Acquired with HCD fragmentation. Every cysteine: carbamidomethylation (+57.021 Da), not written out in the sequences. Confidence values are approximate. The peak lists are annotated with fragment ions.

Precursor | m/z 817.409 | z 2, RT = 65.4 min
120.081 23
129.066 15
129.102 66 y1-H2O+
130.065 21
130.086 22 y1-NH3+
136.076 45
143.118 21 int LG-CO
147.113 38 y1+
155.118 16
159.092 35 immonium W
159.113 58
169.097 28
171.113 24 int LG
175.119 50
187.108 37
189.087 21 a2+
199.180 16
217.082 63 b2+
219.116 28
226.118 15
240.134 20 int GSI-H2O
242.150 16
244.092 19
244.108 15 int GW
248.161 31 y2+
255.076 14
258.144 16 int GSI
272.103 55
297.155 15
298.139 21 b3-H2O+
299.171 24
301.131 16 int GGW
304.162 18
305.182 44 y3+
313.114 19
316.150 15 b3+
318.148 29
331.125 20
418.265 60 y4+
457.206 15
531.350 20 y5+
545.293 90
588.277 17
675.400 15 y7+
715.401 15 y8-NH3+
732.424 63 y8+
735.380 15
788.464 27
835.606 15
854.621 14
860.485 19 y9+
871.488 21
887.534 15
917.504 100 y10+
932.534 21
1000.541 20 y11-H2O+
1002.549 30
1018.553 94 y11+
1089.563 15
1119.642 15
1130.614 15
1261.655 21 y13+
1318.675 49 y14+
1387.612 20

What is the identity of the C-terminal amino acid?
The residue is lysine (K).

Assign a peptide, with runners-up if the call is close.
TDVGGWTGQGGSILGTK, secure